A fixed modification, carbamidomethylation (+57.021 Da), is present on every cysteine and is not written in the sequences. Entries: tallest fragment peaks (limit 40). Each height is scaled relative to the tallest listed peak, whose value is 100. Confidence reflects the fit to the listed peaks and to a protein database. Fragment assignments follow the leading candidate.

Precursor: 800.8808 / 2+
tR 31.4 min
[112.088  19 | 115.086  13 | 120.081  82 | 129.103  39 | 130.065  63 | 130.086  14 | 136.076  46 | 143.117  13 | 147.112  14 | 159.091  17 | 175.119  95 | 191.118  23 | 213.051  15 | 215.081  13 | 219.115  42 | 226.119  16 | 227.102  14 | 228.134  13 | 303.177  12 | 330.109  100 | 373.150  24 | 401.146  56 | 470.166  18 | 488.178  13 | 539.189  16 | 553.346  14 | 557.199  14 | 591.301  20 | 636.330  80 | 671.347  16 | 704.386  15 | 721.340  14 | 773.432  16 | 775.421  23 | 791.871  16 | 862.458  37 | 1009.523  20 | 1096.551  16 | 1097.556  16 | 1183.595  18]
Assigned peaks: 175.119 y1 | 636.330 y11 2+ | 215.081 b1 | 330.109 b2 | 401.146 b3 | 488.178 b4 | 591.301 y4-NH3 | 704.386 y5-NH3 | 775.421 y6-NH3 | 862.458 y7-NH3 | 1009.523 y8-NH3 | 1096.551 y9-NH3 | 1183.595 y10-NH3 | 470.166 b4-H2O | 557.199 b5-H2O | 373.150 a3 | 791.871 parent-H2O 2+ | 228.134 int. IN | 112.088 imm(R-NH3) | 120.081 imm(F) | 136.076 imm(Y) | 159.091 imm(W) | 1097.556 y9-NH3 13C
Hits:
1. [+27.9949]-WDASSFSAINYRR - about even, 40%
2. none of these - about even, 60%
Observed mass: 1599.747 Da

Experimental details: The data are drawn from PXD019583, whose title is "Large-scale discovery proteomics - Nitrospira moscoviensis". The sample derives from Nitrospira moscoviensis. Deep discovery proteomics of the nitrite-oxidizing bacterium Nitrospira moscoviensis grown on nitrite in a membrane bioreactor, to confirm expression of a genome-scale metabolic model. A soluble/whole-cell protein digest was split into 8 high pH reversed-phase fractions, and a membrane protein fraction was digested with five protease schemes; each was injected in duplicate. Protein cleavage by trypsin. Acquisition instrument: Q Exactive.